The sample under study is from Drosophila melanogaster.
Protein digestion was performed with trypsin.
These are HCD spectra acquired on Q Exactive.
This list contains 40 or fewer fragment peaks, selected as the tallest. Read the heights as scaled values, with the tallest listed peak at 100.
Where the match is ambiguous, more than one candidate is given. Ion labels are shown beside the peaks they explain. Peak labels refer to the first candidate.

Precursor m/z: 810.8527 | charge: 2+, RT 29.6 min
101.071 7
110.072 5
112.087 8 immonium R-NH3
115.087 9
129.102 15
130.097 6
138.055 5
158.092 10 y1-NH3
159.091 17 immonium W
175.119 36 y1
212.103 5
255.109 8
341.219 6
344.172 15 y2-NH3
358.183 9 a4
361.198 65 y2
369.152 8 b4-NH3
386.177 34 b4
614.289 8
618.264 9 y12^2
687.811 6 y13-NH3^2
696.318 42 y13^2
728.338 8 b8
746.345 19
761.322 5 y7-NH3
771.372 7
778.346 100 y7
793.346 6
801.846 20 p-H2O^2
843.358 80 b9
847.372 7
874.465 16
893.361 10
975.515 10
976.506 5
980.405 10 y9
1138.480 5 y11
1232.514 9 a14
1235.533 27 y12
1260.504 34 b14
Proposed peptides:
1) GGDRPSASN(deam)GGSSEWR (high)
Modified residues: deamidation on N9
Chemical formula: C64H97N23O27
Calculated mass: 1619.6924 Da
Mass error: -1.0 ppm
Backbone bonds with an ion: 8 of 15
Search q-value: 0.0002
Source protein: Eukaryotic translation initiation factor 3 subunit A (eIF3a, Q9VN25)
Position in protein: 897-912
Taxon: Drosophila melanogaster
Measured neutral mass: 1619.691 Da